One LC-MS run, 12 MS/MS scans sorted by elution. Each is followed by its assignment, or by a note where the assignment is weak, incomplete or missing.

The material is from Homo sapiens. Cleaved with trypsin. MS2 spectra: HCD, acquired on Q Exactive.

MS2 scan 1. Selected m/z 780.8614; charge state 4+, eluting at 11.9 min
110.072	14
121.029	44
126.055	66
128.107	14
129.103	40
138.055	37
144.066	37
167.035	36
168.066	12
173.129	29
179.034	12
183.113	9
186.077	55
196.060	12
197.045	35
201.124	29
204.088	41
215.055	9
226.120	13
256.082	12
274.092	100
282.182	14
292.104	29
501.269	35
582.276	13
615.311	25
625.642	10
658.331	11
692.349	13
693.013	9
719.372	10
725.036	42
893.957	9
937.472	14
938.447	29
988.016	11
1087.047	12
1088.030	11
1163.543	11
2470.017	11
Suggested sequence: no reliable match

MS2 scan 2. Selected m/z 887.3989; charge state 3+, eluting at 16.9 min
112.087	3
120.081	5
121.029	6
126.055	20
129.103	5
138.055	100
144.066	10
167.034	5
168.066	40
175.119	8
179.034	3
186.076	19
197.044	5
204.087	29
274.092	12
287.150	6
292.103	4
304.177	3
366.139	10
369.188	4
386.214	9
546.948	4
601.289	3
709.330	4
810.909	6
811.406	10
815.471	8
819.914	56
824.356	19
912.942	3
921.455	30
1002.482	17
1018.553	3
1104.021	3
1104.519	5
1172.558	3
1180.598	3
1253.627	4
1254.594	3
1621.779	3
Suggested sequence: FREFEDSTLKPNR, carrying O-linked sugar of composition HexNAc2Hex2NeuAc1 (+1021.360 Da) at an undetermined site (high)
Annotation:
- y1, 175.119
- y3, 386.214
- y7, 815.471
- b2, 304.177
- b5, 709.330
- b6, 824.356
- b10, 1253.627
- y3-NH3, 369.188
- b2-NH3, 287.150
- HexNAc fragment, 138.055
- HexNAc fragment, 144.066
- HexNAc-2H2O, 168.066
- HexNAc-H2O, 186.076
- HexNAc, 204.087
- NeuAc-H2O, 274.092
- NeuAc, 292.103
- HexHexNAc, 366.139
- Y0+++, 546.948
- Y0++, 819.914
- Y1++, 921.455
- immonium R-NH3, 112.087
- immonium F, 120.081

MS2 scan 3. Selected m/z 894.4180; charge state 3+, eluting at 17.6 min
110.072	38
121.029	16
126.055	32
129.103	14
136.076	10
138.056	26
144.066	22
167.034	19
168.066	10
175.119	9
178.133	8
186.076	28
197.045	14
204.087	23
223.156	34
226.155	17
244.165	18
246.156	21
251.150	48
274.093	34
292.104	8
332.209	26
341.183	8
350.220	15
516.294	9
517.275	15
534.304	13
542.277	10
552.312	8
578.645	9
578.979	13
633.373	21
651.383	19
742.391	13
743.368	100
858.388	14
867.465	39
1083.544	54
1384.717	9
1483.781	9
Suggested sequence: HLVTTVPKDPEAAEAR, carrying O-linked sugar of composition HexNAc1Hex1NeuAc2 (+947.323 Da) at an undetermined site (high)
Annotation:
- y1, 175.119
- y2, 246.156
- y5, 517.275
- y7, 743.368
- y8, 858.388
- y10, 1083.544
- y10++, 542.277
- y13, 1384.717
- y14, 1483.781
- y14++, 742.391
- b2, 251.150
- b3, 350.220
- b5, 552.312
- b6, 651.383
- b3-H2O, 332.209
- b5-H2O, 534.304
- b6-H2O, 633.373
- a2, 223.156
- HexNAc fragment, 138.056
- HexNAc fragment, 144.066
- HexNAc-2H2O, 168.066
- HexNAc-H2O, 186.076
- HexNAc, 204.087
- NeuAc-H2O, 274.093
- NeuAc, 292.104
- Y0+++, 578.645
- Y0++, 867.465
- PK internal, 226.155
- PKD internal, 341.183
- immonium H, 110.072
- Y0+++ isotope, 578.979

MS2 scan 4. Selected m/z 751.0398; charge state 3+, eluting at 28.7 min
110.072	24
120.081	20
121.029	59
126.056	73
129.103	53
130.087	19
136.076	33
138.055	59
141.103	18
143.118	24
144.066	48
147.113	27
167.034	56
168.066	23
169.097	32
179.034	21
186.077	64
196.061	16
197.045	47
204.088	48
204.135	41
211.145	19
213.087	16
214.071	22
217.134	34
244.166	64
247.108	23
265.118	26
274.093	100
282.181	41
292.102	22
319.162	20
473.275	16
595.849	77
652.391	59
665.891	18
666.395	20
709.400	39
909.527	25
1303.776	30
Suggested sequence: LPALTVHVTQPK with O-linked sugar of composition HexNAc1Hex1NeuAc2 (+947.323 Da); the site is not settled (high)
Annotation:
- y1, 147.113
- y2, 244.166
- y4, 473.275
- y6, 709.400
- y11++, 595.849
- b2, 211.145
- b3, 282.181
- y1-H2O, 129.103
- y1-NH3, 130.087
- HexNAc fragment, 138.055
- HexNAc fragment, 144.066
- HexNAc-2H2O, 168.066
- HexNAc-H2O, 186.077
- HexNAc, 204.088
- NeuAc-H2O, 274.093
- NeuAc, 292.102
- Y0++, 652.391
- Y0, 1303.776
- PA-CO internal, 141.103
- PA internal, 169.097
- immonium H, 110.072

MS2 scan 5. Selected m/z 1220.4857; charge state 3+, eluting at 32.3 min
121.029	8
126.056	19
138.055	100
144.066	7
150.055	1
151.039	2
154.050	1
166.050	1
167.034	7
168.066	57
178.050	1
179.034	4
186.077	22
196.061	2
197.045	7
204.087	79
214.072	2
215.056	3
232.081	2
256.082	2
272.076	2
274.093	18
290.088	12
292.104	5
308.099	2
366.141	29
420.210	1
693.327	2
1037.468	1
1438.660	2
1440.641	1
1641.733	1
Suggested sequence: N[Glycan:HexNAc4Hex5NeuAc1NeuGc1]SSLC[Carbamidomethyl]ALC[Carbamidomethyl]IGSEK (high)
Annotation:
- y4, 420.210
- y6, 693.327
- y9, 1037.468
- HexNAc fragment, 138.055
- HexNAc fragment, 144.066
- HexNAc-2H2O, 168.066
- HexNAc-H2O, 186.077
- HexNAc, 204.087
- NeuAc-H2O, 274.093
- NeuGc-H2O, 290.088
- NeuAc, 292.104
- NeuGc, 308.099
- HexHexNAc, 366.141
- Y0, 1438.660
- Y1, 1641.733

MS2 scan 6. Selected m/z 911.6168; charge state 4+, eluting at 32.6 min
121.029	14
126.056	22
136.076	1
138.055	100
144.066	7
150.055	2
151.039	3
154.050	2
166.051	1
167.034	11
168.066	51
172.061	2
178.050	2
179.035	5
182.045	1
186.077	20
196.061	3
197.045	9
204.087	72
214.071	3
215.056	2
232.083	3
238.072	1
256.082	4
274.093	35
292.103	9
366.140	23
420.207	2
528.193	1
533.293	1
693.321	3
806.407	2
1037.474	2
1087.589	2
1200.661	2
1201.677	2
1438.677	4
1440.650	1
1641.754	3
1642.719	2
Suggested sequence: N[Glycan:HexNAc4Hex5NeuAc2]SSLC[Carbamidomethyl]ALC[Carbamidomethyl]IGSEK (high)
Annotation:
- y4, 420.207
- y5, 533.293
- y6, 693.321
- y7, 806.407
- y9, 1037.474
- HexNAc fragment, 138.055
- HexNAc fragment, 144.066
- HexNAc-2H2O, 168.066
- HexNAc-H2O, 186.077
- HexNAc, 204.087
- NeuAc-H2O, 274.093
- NeuAc, 292.103
- HexHexNAc, 366.140
- Hex2HexNAc, 528.193
- Y0, 1438.677
- Y1, 1641.754

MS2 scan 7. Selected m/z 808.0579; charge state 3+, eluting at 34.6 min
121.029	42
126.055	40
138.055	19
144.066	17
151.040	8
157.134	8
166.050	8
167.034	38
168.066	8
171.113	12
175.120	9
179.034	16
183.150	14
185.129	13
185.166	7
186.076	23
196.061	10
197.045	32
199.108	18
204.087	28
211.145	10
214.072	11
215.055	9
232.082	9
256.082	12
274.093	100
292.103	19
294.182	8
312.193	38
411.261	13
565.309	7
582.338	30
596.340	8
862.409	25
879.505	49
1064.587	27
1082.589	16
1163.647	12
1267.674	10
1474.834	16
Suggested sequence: TPIVGQPSIPGGPVR plus O-linked sugar of composition HexNAc1Hex1NeuAc2 (+947.323 Da), site not determined (high)
Annotation:
- y1, 175.120
- y6, 582.338
- y9, 879.505
- y11, 1064.587
- y12, 1163.647
- b2, 199.108
- b3, 312.193
- b4, 411.261
- b6, 596.340
- y6-NH3, 565.309
- b3-H2O, 294.182
- a2, 171.113
- HexNAc fragment, 138.055
- HexNAc fragment, 144.066
- HexNAc-2H2O, 168.066
- HexNAc-H2O, 186.076
- HexNAc, 204.087
- NeuAc-H2O, 274.093
- NeuAc, 292.103
- Y0, 1474.834
- PI-CO internal, 183.150
- PI internal, 211.145

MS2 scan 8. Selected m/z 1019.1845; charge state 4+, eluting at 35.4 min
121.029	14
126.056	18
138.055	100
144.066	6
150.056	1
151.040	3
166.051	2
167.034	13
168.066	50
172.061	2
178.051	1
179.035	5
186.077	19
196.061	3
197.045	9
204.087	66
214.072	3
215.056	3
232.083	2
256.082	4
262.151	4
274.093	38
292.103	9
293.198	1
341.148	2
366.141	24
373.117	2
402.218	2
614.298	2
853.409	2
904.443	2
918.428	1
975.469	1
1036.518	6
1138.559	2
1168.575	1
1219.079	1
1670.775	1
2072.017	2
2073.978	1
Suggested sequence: KLC[Carbamidomethyl]PDC[Carbamidomethyl]PLLAPLN[Glycan:HexNAc4Hex5NeuAc2]DSR (high)
Annotation:
- y2, 262.151
- b3, 402.218
- b5, 614.298
- b10, 1168.575
- HexNAc fragment, 138.055
- HexNAc fragment, 144.066
- HexNAc-2H2O, 168.066
- HexNAc-H2O, 186.077
- HexNAc, 204.087
- NeuAc-H2O, 274.093
- NeuAc, 292.103
- HexHexNAc, 366.141
- Y1++, 1036.518
- Y3++, 1219.079
- Y1, 2072.017
- C[Carbamidomethyl]PD internal, 373.117

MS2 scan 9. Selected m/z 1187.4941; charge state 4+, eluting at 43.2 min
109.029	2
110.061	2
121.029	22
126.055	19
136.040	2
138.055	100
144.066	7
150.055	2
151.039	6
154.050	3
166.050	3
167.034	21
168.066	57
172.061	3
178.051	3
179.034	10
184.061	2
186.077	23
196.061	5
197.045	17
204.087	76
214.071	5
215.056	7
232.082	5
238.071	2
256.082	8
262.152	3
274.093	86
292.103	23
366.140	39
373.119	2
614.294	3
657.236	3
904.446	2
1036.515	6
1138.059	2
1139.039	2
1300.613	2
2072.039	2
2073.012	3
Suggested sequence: unidentified

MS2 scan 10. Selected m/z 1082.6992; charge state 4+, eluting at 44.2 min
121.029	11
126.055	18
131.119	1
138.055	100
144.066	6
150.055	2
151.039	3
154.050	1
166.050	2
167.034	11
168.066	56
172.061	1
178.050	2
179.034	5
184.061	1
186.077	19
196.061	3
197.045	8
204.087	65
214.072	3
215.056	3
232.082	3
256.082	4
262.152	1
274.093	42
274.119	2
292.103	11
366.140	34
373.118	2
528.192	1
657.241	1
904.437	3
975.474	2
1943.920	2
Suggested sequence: none found

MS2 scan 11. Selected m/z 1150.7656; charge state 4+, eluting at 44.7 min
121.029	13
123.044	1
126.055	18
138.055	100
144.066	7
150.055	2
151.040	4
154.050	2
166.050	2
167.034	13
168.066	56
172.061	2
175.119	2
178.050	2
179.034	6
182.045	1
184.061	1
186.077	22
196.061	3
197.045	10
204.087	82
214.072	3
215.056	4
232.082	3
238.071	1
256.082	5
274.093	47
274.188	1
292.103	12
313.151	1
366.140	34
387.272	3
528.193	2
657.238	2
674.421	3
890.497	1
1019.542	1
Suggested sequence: unassigned

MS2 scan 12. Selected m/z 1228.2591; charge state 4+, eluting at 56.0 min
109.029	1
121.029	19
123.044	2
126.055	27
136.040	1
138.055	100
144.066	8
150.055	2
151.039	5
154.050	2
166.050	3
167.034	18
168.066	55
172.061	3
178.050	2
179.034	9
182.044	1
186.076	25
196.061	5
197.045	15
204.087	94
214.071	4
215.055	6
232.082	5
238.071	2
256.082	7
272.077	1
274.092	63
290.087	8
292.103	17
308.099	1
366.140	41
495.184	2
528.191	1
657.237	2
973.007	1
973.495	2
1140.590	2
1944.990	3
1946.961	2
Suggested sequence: unidentified